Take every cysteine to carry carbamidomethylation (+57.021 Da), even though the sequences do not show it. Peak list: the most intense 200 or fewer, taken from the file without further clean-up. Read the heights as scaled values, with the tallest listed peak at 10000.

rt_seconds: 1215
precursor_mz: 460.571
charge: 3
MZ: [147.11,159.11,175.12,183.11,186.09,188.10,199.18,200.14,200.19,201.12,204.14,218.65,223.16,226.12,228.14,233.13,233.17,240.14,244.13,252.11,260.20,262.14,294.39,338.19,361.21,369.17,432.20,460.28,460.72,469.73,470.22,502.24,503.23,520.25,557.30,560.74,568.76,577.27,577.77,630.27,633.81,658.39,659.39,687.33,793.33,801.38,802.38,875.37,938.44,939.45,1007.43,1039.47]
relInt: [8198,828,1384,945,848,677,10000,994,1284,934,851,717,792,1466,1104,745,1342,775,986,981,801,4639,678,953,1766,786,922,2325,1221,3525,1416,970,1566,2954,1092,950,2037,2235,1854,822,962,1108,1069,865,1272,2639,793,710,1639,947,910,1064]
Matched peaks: 147.11 y1, 199.18 a2, 200.14 IN-28 internal, 200.19 a2+i, 228.14 IN internal, 244.13 y2-18, 252.11 HN internal, 262.14 y2, 338.19 b6-18^2, 361.21 y3, 469.73 y7^2, 520.25 y8^2, 568.76 y9-17^2, 577.27 y9^2, 633.81 y10^2, 687.33 y5, 801.38 y6, 802.38 y6+i, 938.44 y7, 939.45 y7+i, 1039.47 y8
First choice: LINTHNYYVDK, near certain, 99%
Modifications: none | Molecular formula: C63H94N16O19 | Theoretical neutral mass: 1378.6881 Da | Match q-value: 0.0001 | Measured neutral mass: 1378.691 Da

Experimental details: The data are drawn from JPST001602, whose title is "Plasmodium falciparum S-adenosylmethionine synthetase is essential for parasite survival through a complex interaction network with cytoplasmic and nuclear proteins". Proteolysis: trypsin. Frag. method: HCD.